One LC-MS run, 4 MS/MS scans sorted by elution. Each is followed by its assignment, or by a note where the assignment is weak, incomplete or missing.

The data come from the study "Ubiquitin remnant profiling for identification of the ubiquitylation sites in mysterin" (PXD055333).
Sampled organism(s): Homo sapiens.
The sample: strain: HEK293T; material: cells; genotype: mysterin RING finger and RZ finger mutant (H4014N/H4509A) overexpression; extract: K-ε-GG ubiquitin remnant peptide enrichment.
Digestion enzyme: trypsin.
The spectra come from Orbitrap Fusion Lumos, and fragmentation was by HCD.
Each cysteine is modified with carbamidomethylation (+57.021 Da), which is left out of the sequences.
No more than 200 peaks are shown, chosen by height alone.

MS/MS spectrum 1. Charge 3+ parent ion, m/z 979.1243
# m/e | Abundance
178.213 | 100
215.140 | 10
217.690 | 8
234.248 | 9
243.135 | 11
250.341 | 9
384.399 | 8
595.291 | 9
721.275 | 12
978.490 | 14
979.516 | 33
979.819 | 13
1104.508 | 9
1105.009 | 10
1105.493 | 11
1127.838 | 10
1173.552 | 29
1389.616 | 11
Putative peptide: IEVGDVNPSETQYISEPK(+114.04)LCPECR picked at isotope +1 - 55%
Interpreted peaks:
215.140,a2
243.135,b2
721.275,y5
1104.508,y17(2+)
1105.009,y17(2+) 13C
1173.552,y8
1389.616,y10

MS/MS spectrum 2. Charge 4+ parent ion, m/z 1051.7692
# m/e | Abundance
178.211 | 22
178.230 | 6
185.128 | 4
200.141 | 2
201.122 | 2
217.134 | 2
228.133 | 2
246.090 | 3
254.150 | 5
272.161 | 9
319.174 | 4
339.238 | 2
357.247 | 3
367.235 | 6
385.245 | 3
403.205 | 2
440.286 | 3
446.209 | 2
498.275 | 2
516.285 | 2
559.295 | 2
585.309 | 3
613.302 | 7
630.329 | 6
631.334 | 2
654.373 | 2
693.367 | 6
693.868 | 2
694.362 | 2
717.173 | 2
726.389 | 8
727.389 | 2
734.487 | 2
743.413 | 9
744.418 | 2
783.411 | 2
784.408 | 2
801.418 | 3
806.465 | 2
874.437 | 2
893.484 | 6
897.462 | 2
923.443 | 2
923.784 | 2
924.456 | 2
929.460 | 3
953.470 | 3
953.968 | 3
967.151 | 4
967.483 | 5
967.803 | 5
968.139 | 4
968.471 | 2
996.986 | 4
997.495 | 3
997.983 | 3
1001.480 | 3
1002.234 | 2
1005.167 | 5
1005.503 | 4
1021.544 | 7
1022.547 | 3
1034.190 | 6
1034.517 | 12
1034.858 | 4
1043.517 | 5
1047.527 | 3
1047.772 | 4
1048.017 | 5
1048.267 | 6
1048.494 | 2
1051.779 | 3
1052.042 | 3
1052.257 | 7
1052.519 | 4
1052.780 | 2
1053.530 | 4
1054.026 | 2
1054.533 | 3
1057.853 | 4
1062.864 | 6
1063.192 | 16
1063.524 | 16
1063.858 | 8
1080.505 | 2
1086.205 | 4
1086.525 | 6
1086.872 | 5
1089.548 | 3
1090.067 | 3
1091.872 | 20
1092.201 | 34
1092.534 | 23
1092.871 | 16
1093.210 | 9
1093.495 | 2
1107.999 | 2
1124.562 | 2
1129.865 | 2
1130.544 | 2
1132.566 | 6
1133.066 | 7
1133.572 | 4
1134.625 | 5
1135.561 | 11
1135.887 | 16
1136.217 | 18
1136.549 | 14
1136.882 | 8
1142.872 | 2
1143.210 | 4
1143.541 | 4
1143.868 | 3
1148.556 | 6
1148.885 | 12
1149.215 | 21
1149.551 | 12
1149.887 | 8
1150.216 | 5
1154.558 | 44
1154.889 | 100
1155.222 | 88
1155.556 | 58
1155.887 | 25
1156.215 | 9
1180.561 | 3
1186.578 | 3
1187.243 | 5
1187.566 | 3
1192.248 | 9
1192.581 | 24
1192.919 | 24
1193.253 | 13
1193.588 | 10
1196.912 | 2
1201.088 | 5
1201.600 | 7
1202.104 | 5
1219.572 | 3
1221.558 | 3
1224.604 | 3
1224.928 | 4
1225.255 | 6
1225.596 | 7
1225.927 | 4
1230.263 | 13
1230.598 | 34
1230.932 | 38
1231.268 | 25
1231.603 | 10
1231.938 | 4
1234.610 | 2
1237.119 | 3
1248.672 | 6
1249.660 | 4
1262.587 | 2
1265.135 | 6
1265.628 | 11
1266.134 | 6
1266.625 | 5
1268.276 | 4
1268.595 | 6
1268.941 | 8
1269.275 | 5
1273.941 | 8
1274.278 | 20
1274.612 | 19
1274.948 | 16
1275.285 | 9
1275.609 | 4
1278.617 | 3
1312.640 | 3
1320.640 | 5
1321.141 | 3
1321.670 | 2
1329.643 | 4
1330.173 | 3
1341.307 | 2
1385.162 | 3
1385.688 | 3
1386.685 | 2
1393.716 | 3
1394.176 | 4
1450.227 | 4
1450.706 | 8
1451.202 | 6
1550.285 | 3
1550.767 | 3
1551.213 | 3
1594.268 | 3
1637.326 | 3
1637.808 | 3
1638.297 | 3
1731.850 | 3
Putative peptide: LASLMNLGMSSSLNQQGAHSALSSASTSSHNLQSIFNIGSR - 90%
Modified residues: none
Explained intensity: 65%
Interpreted peaks:
185.128,b2
200.141,int(NL-CO)
201.122,int(SL)
228.133,int(NL)
246.090,int(MN)
254.150,b3-H2O
272.161,b3
319.174,y3
357.247,a4
367.235,b4-H2O
385.245,b4
403.205,int(ASLM)
446.209,int(SLMN)
498.275,b5-H2O
516.285,b5
559.295,y10-NH3(2+)
613.302,b6-NH3
630.329,b6
631.334,b6 13C
693.367,y6
726.389,b7-NH3
727.389,b7-NH3 13C
743.413,b7
744.418,b7 13C
783.411,b8-NH3
784.408,b8-NH3 13C
806.465,y7
874.437,y16(2+)
893.484,y8
953.470,y18(2+)
953.968,y18(2+) 13C
967.151,y28(3+)
967.483,y28(3+) 13C
996.986,y19(2+)
997.495,y19(2+) 13C
1001.480,b10-NH3
1021.544,y9
1022.547,y9 13C
1047.527,parent-NH3(4+)
1047.772,parent-NH3(4+) 13C
1048.017,parent-NH3(4+) 13C2
1048.267,parent-NH3(4+) 13C3
1053.530,y20(2+)
1054.026,y20(2+) 13C
1054.533,y20(2+) 13C2
1062.864,y31(3+)
1063.192,y31(3+) 13C
1063.524,y31(3+) 13C2
1063.858,y31(3+) 13C3
1091.872,y32(3+)
1092.201,y32(3+) 13C
1092.534,y32(3+) 13C2
1092.871,y32(3+) 13C3
1132.566,y22(2+)
1133.066,y22(2+) 13C
1133.572,y22(2+) 13C2
1134.625,y10
1135.561,y33(3+)
1135.887,y33(3+) 13C
1136.217,y33(3+) 13C2
1136.549,y33(3+) 13C3
1154.558,y34(3+)
1154.889,y34(3+) 13C
1155.222,y34(3+) 13C2
1155.556,y34(3+) 13C3
1192.248,y35(3+)
1192.581,b12
1193.588,b12 13C
1201.088,y23(2+)
1230.263,y36(3+)
1230.598,y36(3+) 13C
1230.932,y36(3+) 13C2
1231.268,y36(3+) 13C3
1248.672,y11
1265.135,y25(2+)
1265.628,y25(2+) 13C
1266.134,y25(2+) 13C2
1266.625,y25(2+) 13C3
1273.941,y37(3+)
1274.278,y37(3+) 13C
1274.612,y37(3+) 13C2
1274.948,y37(3+) 13C3
1320.640,y26-NH3(2+)
1321.141,y26-NH3(2+) 13C
1450.227,y28(2+)
1550.285,y30(2+)
1637.326,y32(2+)

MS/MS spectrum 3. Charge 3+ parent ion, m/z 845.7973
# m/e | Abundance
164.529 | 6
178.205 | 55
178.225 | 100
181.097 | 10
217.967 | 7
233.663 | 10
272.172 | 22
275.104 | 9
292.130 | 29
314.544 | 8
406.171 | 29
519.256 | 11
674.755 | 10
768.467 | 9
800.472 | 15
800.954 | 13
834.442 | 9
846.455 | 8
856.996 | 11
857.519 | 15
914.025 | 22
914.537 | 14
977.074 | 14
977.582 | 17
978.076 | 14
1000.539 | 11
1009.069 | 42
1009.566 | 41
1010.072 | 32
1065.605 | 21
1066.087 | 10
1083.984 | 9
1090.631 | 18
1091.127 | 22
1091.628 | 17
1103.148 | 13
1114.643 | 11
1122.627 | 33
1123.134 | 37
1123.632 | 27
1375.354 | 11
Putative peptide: YQNIW(+3.99)NINLQLRPSLITGIM(+15.99)K - 40%
Interpreted peaks:
275.104,b2-NH3
292.130,b2
406.171,b3
519.256,b4
768.467,y14-CH4SO(2+)
800.472,y14(2+)
856.996,y15(2+)
914.025,y16(2+)
1000.539,y17-NH3(2+)
1009.069,y17(2+)
1009.566,y17(2+) 13C
1010.072,y17(2+) 13C2
1065.605,y18(2+)
1090.631,y19-CH4SO(2+)
1091.127,y19-CH4SO(2+) 13C
1091.628,y19-CH4SO(2+) 13C2
1114.643,y10-NH3
1122.627,y19(2+)
1123.134,y19(2+) 13C
1123.632,y19(2+) 13C2

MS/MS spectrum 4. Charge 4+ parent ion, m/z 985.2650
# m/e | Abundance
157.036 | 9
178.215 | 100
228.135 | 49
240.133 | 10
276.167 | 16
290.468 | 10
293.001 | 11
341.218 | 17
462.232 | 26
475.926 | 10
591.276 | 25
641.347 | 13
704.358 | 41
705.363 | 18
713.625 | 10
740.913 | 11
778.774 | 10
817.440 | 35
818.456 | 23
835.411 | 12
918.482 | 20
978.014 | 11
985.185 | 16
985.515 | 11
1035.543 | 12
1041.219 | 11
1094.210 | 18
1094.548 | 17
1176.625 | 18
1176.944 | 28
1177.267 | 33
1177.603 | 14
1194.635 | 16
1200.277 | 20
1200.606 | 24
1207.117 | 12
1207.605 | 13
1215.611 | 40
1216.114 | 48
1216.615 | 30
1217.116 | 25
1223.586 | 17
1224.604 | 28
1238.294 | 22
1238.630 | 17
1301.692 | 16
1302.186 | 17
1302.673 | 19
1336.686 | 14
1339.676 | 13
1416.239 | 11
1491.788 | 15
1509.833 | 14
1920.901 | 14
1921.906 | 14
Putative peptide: LNLAFVANLFNKYPALTKPENQDIDW(+3.99)TLLEGETR - 40%
Interpreted peaks:
228.135,b2
276.167,y2
341.218,b3
462.232,y4
591.276,y5
704.358,y6
705.363,y6 13C
817.440,y7
918.482,y8
1041.219,b27(3+)
1094.210,y28(3+)
1094.548,y28(3+) 13C
1207.117,y21-NH3(2+)
1215.611,y21(2+)
1216.114,y21(2+) 13C
1216.615,y21(2+) 13C2
1217.116,y21(2+) 13C3
1223.586,y10
1301.692,b23(2+)
1302.186,b23(2+) 13C
1336.686,y11
1491.788,b13-NH3